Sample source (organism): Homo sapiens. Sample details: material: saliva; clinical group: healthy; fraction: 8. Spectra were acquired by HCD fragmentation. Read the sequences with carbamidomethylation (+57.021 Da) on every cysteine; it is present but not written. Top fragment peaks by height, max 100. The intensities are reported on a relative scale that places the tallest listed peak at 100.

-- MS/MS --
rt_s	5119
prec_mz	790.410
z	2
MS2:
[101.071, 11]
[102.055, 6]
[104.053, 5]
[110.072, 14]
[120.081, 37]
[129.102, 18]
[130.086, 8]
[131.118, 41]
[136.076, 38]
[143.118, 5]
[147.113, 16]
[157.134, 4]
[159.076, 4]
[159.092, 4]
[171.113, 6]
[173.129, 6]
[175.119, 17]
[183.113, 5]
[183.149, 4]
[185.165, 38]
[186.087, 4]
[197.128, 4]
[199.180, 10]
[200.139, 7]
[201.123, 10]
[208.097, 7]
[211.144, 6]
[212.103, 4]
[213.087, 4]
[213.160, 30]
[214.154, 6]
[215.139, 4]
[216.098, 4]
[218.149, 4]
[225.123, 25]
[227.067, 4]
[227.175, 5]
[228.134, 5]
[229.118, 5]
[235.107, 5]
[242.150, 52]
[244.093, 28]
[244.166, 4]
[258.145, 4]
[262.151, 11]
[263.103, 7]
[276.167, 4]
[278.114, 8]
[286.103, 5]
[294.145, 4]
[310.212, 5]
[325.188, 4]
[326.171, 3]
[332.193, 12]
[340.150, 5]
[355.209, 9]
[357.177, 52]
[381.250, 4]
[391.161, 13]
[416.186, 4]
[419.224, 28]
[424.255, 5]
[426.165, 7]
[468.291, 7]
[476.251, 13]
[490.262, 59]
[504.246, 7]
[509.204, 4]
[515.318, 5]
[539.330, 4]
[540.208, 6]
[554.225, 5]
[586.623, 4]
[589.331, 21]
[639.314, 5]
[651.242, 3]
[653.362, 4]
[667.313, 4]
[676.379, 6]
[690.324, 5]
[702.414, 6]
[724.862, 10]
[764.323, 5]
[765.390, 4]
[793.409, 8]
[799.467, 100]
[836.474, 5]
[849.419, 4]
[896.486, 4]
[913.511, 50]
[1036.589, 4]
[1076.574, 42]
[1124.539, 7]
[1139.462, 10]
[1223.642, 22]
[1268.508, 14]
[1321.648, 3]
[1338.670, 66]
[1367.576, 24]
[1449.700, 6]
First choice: IQDFYNPLVASGQK
Estimated confidence: 99%
Close rivals: n/a
Share of listed intensity explained: 74%
Bonds covered: 11 of 13
Protein: Claudin-4 (CLDN4, O14493)
Protein's organism: Homo sapiens
Observed mass: 1578.805 Da
Residues the ladder does not order: I1-Q2, G12-Q13
Labelled peaks: y1 (147.113) | y3 (332.193) | y4 (419.224) | y5 (490.262) | y6 (589.331) | y7 (702.414) | y8 (799.467) | y9 (913.511) | y10 (1076.574) | y11 (1223.642) | y12 (1338.670) | b2 (242.150) | b3 (357.177) | b4 (504.246) | b5 (667.313) | y1-18 (129.102) | y1-17 (130.086) | y2-17 (258.145) | y9-17 (896.486) | y12-17 (1321.648) | y13-17 (1449.700) | y13-18(2+) (724.862) | b2-17 (225.123) | b3-17 (340.150) | b6-17 (764.323) | a2 (214.154) | a4 (476.251) | a5 (639.314) | int. VA-28 (143.118) | int. AS (159.076) | int. VA (171.113) | int. PL-28 (183.149) | int. LV-28 (185.165) | int. GQ (186.087) | int. PL (211.144) | int. NP (212.103) | int. LV (213.160) | int. ASG (216.098) | int. DF-28 (235.107) | int. QD (244.093) | int. DF (263.103) | int. YN (278.114) | int. PLV (310.212) | int. NPL (325.188) | int. PLVA (381.250) | int. QDF (391.161) | int. NPLV (424.255) | int. DFY (426.165) | int. DFYN (540.208) | int. QDFY (554.225) | imm Q (101.071) | imm F (120.081) | imm Y (136.076)